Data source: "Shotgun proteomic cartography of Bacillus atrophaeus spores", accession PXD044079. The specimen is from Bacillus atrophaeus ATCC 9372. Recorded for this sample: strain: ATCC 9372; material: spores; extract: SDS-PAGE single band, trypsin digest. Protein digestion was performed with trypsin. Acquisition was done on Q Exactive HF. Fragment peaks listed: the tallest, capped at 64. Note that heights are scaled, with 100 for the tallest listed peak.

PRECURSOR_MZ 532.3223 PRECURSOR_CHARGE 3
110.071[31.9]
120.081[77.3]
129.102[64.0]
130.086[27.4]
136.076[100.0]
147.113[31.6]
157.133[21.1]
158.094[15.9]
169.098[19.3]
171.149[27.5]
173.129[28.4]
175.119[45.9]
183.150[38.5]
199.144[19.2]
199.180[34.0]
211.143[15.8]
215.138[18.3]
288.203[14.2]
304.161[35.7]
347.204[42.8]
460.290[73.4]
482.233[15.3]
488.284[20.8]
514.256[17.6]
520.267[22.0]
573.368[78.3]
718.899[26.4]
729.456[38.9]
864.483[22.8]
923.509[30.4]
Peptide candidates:
#1 LKELPDGLGVLITAR, 90%
Modifications: none
Molecular formula: C72H127N19O21
Mass error: -0.2 ppm
Intensity explained: 31%
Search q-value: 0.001
Protein: PhzF family phenazine biosynthesis protein (BATR1942_00215, A0ABM5LT84)
Protein positions: 164-178
Neutral mass: 1593.945 Da
Residues whose order the peaks leave open: L1-L8, T13-A14
Peaks accounted for:
158.09	y1-NH3
175.12	y1
347.20	y3
460.29	y4
573.37	y5
729.46	y7
923.51	b9